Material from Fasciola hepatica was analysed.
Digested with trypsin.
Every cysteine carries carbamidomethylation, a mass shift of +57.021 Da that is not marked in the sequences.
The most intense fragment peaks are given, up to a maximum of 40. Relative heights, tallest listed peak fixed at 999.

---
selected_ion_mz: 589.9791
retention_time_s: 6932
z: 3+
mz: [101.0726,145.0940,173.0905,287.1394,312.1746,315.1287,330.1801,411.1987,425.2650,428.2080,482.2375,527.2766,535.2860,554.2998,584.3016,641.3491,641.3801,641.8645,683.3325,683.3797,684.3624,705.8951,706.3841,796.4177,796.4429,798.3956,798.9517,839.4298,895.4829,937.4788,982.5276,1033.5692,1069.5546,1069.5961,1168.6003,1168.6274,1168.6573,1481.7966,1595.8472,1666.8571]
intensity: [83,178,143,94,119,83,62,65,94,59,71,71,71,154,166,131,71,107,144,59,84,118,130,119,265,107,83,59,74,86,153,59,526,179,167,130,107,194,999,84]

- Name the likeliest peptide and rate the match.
  * TANAELVSSVLEELHR (0.99)

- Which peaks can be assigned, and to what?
  b(2): 173.0905
b(3): 287.1394
y(2): 312.1746
internal NAE: 315.1287
y(3): 425.2650
y(9)(2+): 535.2860
y(4): 554.2998
parent-17(3+): 584.3016
y(11)(2+): 641.3491
y(12)(2+): 705.8951
y(6): 796.4429
y(7): 895.4829
y(8): 982.5276
y(9): 1069.5546
y(10): 1168.6274
y(13): 1481.7966
y(14): 1595.8472
y(15): 1666.8571